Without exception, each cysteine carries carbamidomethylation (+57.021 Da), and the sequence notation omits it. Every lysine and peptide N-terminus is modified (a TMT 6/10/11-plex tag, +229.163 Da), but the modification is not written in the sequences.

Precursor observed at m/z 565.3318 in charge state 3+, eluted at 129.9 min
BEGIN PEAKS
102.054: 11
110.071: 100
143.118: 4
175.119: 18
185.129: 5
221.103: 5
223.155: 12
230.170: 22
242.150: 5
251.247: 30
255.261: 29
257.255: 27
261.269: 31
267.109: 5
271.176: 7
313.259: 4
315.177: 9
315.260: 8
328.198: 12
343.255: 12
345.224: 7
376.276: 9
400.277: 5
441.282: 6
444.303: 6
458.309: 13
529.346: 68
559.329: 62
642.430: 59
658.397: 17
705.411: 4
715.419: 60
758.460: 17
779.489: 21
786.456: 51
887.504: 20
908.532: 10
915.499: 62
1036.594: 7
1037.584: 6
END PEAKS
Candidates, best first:
1) ITDVGAEHIALGLR	very high, 99%
Mods: only the fixed ones
Molecular formula: C72[13C]4H129N20[15N]O22
Calculated monoisotopic mass: 1692.9726 Da
Precursor error: +0.6 ppm
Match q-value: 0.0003
Protein match: Leucine-rich repeat-containing protein 71 (MGAL_10B038159, A0A8B6HPP0)
Residues: 277-290
Species: Mytilus galloprovincialis
Stretches of unproven order: G12-L13
Peak assignments:
  102.054 E immonium
  110.071 H immonium
  175.119 y1
  185.129 int IA
  230.170 cleaved tag
  242.150 int ALG
  267.109 int EH
  271.176 y2-NH3
  315.260 a1
  328.198 y3-NH3
  343.255 b1
  345.224 y3
  441.282 y4-NH3
  444.303 b2
  458.309 y4
  529.346 y5
  559.329 b3
  642.430 y6
  658.397 b4
  715.419 b5
  758.460 a6
  779.489 y7
  786.456 b6
  887.504 a7
  908.532 y8
  915.499 b7
  1036.594 y10

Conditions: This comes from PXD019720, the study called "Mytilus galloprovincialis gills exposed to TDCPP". organism=Mytilus galloprovincialis. Sample details: run type: fraction series; material: gills; mixed conditions: control, solvent control (acetone) and TDCPP 10 µg/L at 7 and 28 days; extract: high pH reversed-phase peptide fraction; fraction: fraction 5. Protein cleavage by trypsin. The instrument in this experiment was LTQ Orbitrap Elite.